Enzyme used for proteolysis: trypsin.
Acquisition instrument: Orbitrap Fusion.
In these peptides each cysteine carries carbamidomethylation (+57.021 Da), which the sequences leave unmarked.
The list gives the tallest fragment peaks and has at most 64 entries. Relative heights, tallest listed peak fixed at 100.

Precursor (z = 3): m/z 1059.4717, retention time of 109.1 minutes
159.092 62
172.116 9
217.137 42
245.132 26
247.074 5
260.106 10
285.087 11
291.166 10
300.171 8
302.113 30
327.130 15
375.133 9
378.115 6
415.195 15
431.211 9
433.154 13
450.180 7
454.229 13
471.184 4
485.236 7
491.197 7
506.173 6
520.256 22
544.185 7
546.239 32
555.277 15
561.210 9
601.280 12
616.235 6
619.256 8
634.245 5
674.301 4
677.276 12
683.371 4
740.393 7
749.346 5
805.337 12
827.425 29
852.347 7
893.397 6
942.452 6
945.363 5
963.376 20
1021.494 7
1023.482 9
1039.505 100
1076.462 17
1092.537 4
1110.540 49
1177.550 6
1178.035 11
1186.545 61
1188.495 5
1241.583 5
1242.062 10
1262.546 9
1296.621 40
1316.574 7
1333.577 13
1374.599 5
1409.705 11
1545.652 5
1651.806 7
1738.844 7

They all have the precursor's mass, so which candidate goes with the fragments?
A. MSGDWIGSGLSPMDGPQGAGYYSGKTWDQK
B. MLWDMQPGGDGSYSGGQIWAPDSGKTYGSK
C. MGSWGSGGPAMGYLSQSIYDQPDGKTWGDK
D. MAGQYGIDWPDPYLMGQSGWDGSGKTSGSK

Selected: B, MLWDMQPGGDGSYSGGQIWAPDSGKTYGSK.

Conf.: 0.99
Fragment assignments:
291.17: y(3) +GSK
454.23: y(4) +Y
555.28: y(5) +T
683.37: y(6) +K
740.39: y(7) +G
827.43: y(8) +S
942.45: y(9) +D
1039.51: y(10) +P
520.26: y(10)++
1110.54: y(11) +A
1296.62: y(12) +W
1409.71: y(13) +I
1651.81: y(16) +GGQ
1738.84: y(17) +S
1023.48: y(20)++ +GSY
1186.55: y(24)++
245.13: b(2) +ML
431.21: b(3) +W
546.24: b(4) +D
677.28: b(5) +M
805.34: b(6) +Q
1021.49: y(10)-H2O
1092.54: y(11)-H2O
1178.04: y(24)-NH3++
1242.06: y(25)-NH3++
217.14: a(2)
247.07: internal DM
260.11: internal MQ
300.17: internal LW
302.11: internal WD
327.13: internal PGGD
375.13: internal DMQ
415.20: internal LWD
433.15: internal WDM
471.18: internal PGGDGS
485.24: internal PDSGK
561.21: internal WDMQ
159.09: immonium W